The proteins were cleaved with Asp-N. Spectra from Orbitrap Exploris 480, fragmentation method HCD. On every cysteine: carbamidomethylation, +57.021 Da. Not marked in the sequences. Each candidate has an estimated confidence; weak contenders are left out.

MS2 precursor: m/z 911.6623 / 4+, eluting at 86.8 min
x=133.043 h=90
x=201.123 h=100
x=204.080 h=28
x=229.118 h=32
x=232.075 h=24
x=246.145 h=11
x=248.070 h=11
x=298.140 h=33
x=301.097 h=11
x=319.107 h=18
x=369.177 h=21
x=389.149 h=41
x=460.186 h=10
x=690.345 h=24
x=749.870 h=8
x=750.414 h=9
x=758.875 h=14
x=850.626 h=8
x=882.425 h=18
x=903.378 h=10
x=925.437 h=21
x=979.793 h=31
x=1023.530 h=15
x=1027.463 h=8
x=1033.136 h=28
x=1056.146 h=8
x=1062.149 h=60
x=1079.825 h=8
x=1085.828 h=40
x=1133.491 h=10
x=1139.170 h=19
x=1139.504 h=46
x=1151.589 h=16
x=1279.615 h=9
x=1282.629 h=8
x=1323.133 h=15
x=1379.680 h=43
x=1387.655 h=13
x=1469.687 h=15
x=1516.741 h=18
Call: DLCASCYESGATTTRHTTDHPMQCILTRVDF
Confidence: fairly confident
Modifications: only the fixed ones | Molecular formula: C150H235N45O53S4 | Error: +6.6 ppm | Share of listed intensity explained: 86% | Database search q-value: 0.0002 | Measured neutral mass: 3642.620 Da
Matched peaks: a2 = 201.12, imm. C(cam) = 133.04, y27³⁺ = 1062.15, y29³⁺ M+1 = 1139.50, y11 = 1379.68, b3 = 389.15, y28³⁺ = 1085.83, b2 = 229.12, y25³⁺ = 979.79, int CA-CO = 204.08, y26³⁺ = 1033.14, int CA = 232.08, y11²⁺ = 690.35, y24³⁺ = 925.44, y29³⁺ = 1139.17, y12 = 1516.74, int CAS = 319.11, y23³⁺ = 882.43, y9 = 1151.59, y8 = 1023.53, y23²⁺ = 1323.13, y12²⁺ = 758.88, y24²⁺ = 1387.66, int CAS-H2O = 301.10, int SC = 248.07, b4 = 460.19, y6 = 750.41, y22²⁺ = 1279.62, y10 = 1282.63, y12-H2O²⁺ = 749.87